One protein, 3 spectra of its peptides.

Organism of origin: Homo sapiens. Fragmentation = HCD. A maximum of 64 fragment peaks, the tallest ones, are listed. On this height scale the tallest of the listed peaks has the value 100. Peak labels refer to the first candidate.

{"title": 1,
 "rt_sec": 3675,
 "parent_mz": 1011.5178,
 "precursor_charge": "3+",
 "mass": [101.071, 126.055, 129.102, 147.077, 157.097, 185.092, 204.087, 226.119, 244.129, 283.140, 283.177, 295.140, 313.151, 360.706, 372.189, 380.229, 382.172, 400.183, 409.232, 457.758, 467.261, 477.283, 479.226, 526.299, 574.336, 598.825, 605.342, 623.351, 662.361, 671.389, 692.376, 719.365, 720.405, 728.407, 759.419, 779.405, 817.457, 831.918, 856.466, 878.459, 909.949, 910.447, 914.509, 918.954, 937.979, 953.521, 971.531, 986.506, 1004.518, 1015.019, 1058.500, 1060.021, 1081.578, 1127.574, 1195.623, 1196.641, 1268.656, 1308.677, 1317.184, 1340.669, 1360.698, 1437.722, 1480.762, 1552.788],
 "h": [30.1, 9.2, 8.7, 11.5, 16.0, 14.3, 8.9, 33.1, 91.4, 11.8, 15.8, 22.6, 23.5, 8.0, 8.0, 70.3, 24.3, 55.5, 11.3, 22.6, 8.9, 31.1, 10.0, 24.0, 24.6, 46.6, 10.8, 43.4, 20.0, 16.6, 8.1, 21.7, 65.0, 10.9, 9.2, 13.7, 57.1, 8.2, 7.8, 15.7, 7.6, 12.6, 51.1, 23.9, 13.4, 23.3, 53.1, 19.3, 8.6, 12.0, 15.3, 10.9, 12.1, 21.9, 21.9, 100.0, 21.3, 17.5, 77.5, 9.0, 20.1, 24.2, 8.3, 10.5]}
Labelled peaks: 147.08 y1 +Q | 244.13 y2 +P | 526.30 y5 +PGK | 623.35 y6 +P | 720.41 y7 +P | 360.71 y7^2+ | 817.46 y8 +P | 409.23 y8^2+ | 914.51 y9 +P | 457.76 y9^2+ | 971.53 y10 +G | 1196.64 y12 +PQ | 598.83 y12^2+ | 1552.79 y16 | 937.98 y19^2+ +PPQ | 986.51 y20^2+ +P | 1015.02 y21^2+ +G | 1127.57 y23^2+ +PQ | 1268.66 y26^2+ +PGK | 1317.18 y27^2+ +P | 1360.70 y28^2+ +S | 185.09 b2 +SP | 313.15 b3 +Q | 400.18 b4 +S | 779.41 b8 | 1004.52 b10 +PQ | 1480.76 b15 | 918.95 b19^2+ | 1060.02 b22^2+ +PQG | 226.12 y2-18 | 1308.68 y27-17^2+ | 295.14 b3-18 | 382.17 b4-18 | 479.23 b5-18 | 909.95 b19-18^2+ | 910.45 b19-17^2+ | 157.10 a2 | 372.19 a4 | 283.14 int PQG | 283.18 int PGK | 380.23 int PPGK | 477.28 int PPGKP | 574.34 int PPPPGK | 605.34 int PPGKPQ | 101.07 Imm-Q
Putative peptide: SPQSPPGKPQGPPPQGGNQPQGPPPPPGKPQ
Confidence: high

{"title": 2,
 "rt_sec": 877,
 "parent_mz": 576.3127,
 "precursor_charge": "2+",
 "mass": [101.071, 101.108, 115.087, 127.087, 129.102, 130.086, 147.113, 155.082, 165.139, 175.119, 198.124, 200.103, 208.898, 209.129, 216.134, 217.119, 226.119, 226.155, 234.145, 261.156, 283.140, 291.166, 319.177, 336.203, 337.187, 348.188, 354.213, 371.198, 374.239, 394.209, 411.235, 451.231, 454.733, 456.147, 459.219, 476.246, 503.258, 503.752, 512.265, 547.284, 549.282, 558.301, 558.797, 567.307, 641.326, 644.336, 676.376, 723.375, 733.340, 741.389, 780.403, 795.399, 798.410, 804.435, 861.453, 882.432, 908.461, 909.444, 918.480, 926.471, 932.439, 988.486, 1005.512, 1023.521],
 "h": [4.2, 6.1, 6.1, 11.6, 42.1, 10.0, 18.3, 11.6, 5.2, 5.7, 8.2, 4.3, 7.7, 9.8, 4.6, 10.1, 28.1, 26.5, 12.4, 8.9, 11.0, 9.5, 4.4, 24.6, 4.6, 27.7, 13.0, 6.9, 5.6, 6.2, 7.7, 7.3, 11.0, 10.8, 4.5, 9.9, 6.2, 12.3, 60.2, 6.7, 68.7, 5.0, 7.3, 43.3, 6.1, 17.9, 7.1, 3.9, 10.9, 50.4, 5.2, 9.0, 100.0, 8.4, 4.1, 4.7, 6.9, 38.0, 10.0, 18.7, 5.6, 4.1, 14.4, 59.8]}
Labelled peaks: 147.11 y1 +K | 234.15 y2 +S | 291.17 y3 +G | 348.19 y4 +G | 476.25 y5 +Q | 547.28 y6 +A | 644.34 y7 +P | 741.39 y8 +P | 371.20 y8^2+ | 798.41 y9 +G | 926.47 y10 +Q | 1023.52 y11 +P | 512.27 y11^2+ | 226.16 b2 +KP | 354.21 b3 +Q | 411.24 b4 +G | 676.38 b7 +PPA | 804.44 b8 +Q | 861.45 b9 +G | 918.48 b10 +G | 1005.51 b11 +S | 503.26 b11^2+ | 129.10 y1-18 | 130.09 y1-17 | 216.13 y2-18 | 217.12 y2-17 | 459.22 y5-17 | 723.38 y8-18 | 780.40 y9-18 | 908.46 y10-18 | 909.44 y10-17 | 454.73 y10-18^2+ | 503.75 y11-17^2+ | 209.13 b2-17 | 336.20 b3-18 | 337.19 b3-17 | 394.21 b4-17 | 451.23 b10-17^2+ | 988.49 b11-17 | 101.11 a1 | 567.31 parent-18^2+ | 127.09 int GP-28 | 155.08 int GP | 198.12 int PQ-28 | 200.10 int AQ | 226.12 int PQ | 283.14 int PQG | 101.07 Imm-Q
Putative peptide: KPQGPPAQGGSK
Confidence: high

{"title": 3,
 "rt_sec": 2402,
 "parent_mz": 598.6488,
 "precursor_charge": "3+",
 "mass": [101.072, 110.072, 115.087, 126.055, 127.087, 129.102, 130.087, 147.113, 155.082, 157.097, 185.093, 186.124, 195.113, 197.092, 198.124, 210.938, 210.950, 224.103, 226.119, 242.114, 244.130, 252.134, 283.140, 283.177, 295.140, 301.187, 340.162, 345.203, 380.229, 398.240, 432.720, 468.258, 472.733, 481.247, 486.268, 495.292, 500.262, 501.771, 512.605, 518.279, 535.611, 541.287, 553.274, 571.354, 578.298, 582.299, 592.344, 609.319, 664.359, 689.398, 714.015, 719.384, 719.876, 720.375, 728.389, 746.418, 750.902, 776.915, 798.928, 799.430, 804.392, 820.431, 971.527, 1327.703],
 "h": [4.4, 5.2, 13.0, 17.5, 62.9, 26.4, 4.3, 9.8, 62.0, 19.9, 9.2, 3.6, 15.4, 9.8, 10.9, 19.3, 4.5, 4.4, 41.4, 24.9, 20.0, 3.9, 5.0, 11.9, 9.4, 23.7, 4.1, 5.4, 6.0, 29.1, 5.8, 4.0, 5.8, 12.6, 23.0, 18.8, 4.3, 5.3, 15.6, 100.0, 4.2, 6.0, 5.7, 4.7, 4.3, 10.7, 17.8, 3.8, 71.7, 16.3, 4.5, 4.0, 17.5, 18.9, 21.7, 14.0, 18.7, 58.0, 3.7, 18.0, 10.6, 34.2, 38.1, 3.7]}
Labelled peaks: 147.11 y1 +K | 301.19 y3 +PG | 398.24 y4 +P | 495.29 y5 +P | 592.34 y6 +P | 689.40 y7 +P | 345.20 y7^2+ | 746.42 y8 +G | 971.53 y10 +PQ | 486.27 y10^2+ | 1327.70 y14 | 664.36 y14^2+ | 728.39 y15^2+ +Q | 776.92 y16^2+ +P | 518.28 y16^3+ | 820.43 y17^2+ +S | 155.08 b2 +GP | 242.11 b3 +S | 553.27 b12^2+ | 129.10 y1-18 | 130.09 y1-17 | 186.12 y2-18 | 283.18 y3-18 | 380.23 y4-18 | 719.88 y15-17^2+ | 224.10 b3-18 | 127.09 a2 | 157.10 int PS-28 | 185.09 int PS | 195.11 int PP | 198.12 int PQ-28 | 226.12 int PQ | 252.13 int GPP | 283.14 int PQG | 340.16 int PQGG | 468.26 int NKPQ | 582.30 int PQGGNK | 101.07 Imm-Q | 720.38 y15-17^2+ isotope
Putative peptide: GPSPQGGNKPQGPPPPPGK
Confidence: high

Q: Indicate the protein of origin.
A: Basic salivary proline-rich protein 1 (PRB1, P04280).

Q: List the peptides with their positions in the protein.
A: GPSPQGGNKPQGPPPPPGK (38-56), SPQSPPGKPQGPPPQGGNQPQGPPPPPGKPQ (272-302), KPQGPPAQGGSK (320-331).

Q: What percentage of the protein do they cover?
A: 16%, that is 62 of 392 residues.